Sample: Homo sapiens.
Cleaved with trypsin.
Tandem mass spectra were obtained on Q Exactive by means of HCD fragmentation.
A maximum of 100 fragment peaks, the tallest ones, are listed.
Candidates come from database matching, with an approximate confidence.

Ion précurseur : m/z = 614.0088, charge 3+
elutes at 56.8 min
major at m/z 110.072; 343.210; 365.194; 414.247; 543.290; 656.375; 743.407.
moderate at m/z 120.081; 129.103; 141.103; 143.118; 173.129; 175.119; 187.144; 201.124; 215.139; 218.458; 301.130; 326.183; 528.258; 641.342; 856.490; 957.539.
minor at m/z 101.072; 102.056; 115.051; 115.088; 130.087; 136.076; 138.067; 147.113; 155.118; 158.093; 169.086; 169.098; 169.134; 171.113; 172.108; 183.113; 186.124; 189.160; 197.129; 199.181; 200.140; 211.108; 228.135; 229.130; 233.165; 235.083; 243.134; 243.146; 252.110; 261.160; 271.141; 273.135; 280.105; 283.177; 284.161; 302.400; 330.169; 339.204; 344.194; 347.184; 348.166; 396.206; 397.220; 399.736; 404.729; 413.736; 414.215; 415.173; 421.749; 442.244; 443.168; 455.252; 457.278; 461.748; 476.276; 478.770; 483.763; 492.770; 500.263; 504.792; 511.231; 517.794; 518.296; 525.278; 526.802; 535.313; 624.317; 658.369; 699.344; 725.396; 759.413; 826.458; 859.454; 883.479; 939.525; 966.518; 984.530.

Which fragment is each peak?
y1: 175.119
y3: 343.210
y3^2: 172.108
y4: 414.247
y5: 543.290
y6: 656.375
y7: 743.407
y8: 856.490
y9: 957.539
b2: 228.135
b3: 365.194
b4: 528.258
b5: 641.342
b6: 883.479
b6^2: 442.244
b7: 984.530
b7^2: 492.770
y1-17: 158.093
y2-17: 229.130
y3-17: 326.183
y4-17: 397.220
y5-18: 525.278
y7-18: 725.396
y9-18: 939.525
b2-17: 211.108
b3-18: 347.184
b3-17: 348.166
b4-17: 511.231
b5-17: 624.317
b7-18: 966.518
b7-18^2: 483.763
a2: 200.140
a4: 500.263
int(AP-28): 141.103
int(AP): 169.098
int(LS-28): 173.129
int(LS-18): 183.113
int(TL-28): 187.144
int(TL-18): 197.129
int(LS): 201.124
int(TL): 215.139
int(LE): 243.134
int(NH): 252.110
int(HY-28): 273.135
int(HY): 301.130
int(SLE): 330.169
int(K[+114.0429]T): 344.194
int(HYI): 414.215
int(NHY): 415.173
int(IK[+114.0429]T): 457.278
imm. E: 102.056
imm. H: 110.072
imm. Y: 136.076

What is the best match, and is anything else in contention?
INHYIK[+114.0429]TLSLEAPAR, near certain

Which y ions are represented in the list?
y1, y3, y4, y5, y6, y7, y8 and y9.

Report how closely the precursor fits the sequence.
By calculation the m/z is 614.0074, which means an error of +2.3 ppm.

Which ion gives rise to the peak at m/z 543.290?
The ion y5 accounts for m/z 543.290: the last 5 residues (EAPAR), charge 1+.